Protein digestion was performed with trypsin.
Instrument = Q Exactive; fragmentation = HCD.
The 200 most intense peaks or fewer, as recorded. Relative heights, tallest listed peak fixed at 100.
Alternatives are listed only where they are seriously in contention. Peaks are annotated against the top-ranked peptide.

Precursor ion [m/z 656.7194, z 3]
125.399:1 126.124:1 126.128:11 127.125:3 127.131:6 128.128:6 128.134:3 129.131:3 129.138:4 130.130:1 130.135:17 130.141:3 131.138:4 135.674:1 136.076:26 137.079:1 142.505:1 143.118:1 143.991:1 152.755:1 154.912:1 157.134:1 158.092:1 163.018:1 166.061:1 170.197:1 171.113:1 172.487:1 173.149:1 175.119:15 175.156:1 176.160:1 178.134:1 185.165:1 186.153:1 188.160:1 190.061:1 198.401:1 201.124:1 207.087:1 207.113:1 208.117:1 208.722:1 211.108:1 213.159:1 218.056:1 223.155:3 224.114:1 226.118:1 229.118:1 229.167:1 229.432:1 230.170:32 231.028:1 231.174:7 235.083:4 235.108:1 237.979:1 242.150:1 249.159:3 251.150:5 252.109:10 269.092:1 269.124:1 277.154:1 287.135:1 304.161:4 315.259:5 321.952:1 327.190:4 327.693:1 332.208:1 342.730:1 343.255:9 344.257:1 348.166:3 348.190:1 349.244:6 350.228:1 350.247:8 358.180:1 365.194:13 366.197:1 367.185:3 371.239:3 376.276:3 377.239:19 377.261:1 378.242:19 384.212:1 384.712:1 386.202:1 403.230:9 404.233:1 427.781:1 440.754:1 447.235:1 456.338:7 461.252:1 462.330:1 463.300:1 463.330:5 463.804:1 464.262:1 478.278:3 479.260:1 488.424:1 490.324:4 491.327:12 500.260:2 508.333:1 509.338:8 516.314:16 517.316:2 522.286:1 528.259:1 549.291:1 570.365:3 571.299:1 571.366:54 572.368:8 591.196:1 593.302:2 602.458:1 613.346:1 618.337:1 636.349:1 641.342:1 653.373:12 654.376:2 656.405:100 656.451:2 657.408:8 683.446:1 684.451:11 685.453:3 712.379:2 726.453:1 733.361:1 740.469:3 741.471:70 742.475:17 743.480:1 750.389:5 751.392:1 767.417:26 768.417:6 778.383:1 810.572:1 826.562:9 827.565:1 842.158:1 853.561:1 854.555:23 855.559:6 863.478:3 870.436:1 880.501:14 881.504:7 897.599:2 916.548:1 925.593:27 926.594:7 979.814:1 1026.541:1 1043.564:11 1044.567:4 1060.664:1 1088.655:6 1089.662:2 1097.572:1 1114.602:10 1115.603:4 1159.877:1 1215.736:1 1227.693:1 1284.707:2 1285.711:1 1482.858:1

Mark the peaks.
[(175.119, "y1 +R"), (304.161, "y2 +E"), (403.230, "y3 +V"), (516.314, "y4 +L"), (653.373, "y5 +H"), (327.190, "y5(2+)"), (767.417, "y6 +N"), (384.212, "y6(2+)"), (880.501, "y7 +I"), (440.754, "y7(2+)"), (1043.564, "y8 +Y"), (522.286, "y8(2+)"), (1114.602, "y9 +A"), (1227.693, "y10 +L"), (1284.707, "y11 +G"), (343.255, "b1 +[+229.1629]-I"), (456.338, "b2 +L"), (571.366, "b3 +D"), (684.451, "b4 +I"), (741.471, "b5 +G"), (854.555, "b6 +L"), (925.593, "b7 +A"), (1088.655, "b8 +Y"), (158.092, "y1-17"), (287.135, "y2-17"), (386.202, "y3-17"), (636.349, "y5-17"), (750.389, "y6-17"), (863.478, "y7-17"), (1026.541, "y8-17"), (1097.572, "y9-17"), (549.291, "y9-17(2+)"), (315.259, "a1"), (656.451, "a4"), (826.562, "a6"), (897.599, "a7"), (1060.664, "a8"), (143.118, "internal IG-28"), (171.113, "internal IG"), (185.165, "internal LV-28"), (201.124, "internal LD-28"), (207.113, "internal AY-28"), (213.159, "internal LV"), (223.155, "internal HL-28"), (224.114, "internal NH-28"), (229.118, "internal LD"), (235.108, "internal AY"), (242.150, "internal GLA"), (249.159, "internal YI-28"), (251.150, "internal HL"), (252.109, "internal NH"), (277.154, "internal YI"), (348.190, "internal LAY"), (365.194, "internal INH"), (464.262, "internal NHLV"), (478.278, "internal INHL"), (479.260, "internal HLVE"), (528.259, "internal YINH"), (136.076, "imm Y"), (230.170, "whole tag"), (126.124, "tag reporter"), (126.128, "tag reporter"), (127.125, "tag reporter"), (127.131, "tag reporter"), (128.128, "tag reporter"), (128.134, "tag reporter"), (129.131, "tag reporter"), (129.138, "tag reporter"), (130.130, "tag reporter"), (130.135, "tag reporter"), (130.141, "tag reporter"), (131.138, "tag reporter"), (137.079, "imm Y iso1"), (231.174, "whole tag iso1"), (327.693, "y5(2+) iso1"), (344.257, "b1 iso1"), (366.197, "internal INH iso1"), (384.712, "y6(2+) iso1"), (404.233, "y3 iso1"), (517.316, "y4 iso1"), (572.368, "b3 iso1"), (654.376, "y5 iso1"), (685.453, "b4 iso1"), (742.475, "b5 iso1"), (743.480, "b5 iso2"), (751.392, "y6-17 iso1"), (768.417, "y6 iso1"), (827.565, "a6 iso1"), (855.559, "b6 iso1"), (881.504, "y7 iso1"), (926.594, "b7 iso1"), (1044.567, "y8 iso1"), (1089.662, "b8 iso1"), (1115.603, "y9 iso1"), (1285.711, "y11 iso1")]

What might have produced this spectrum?
[+229.1629]-ILDIGLAYINHLVER
Confidence: 0.99

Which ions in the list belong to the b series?
b1, b2, b3, b4, b5, b6, b7 and b8.

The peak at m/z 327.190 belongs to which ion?
The peak at m/z 327.190 is the ion y5(2+), which here means the last 5 residues (HLVER), charge 2+.

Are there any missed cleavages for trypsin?
Zero.

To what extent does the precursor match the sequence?
Expected m/z 656.7208; deviation -2.2 ppm.